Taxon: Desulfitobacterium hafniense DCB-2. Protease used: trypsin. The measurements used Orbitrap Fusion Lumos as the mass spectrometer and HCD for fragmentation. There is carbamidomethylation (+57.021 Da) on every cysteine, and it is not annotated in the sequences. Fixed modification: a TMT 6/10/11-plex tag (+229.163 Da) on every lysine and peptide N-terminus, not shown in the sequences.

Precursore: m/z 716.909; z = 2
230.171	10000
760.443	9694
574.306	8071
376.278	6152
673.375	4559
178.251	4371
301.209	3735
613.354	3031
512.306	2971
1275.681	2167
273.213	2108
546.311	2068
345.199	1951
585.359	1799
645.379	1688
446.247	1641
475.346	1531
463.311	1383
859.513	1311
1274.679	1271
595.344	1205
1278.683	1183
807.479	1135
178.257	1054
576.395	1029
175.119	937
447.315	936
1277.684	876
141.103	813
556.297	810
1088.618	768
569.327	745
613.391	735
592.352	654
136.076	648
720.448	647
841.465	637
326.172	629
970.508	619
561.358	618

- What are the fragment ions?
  {"376.278": "y1", "463.311": "y2", "592.352": "y3", "760.443": "y5", "859.513": "y6", "1088.618": "y8", "345.199": "b1", "446.247": "b2", "574.306": "b3", "673.375": "b4", "841.465": "b6", "970.508": "b7", "645.379": "y4-H2O", "556.297": "b3-H2O", "546.311": "a3", "230.171": "whole tag"}

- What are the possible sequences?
  DTQVPAESK (prob. 99%)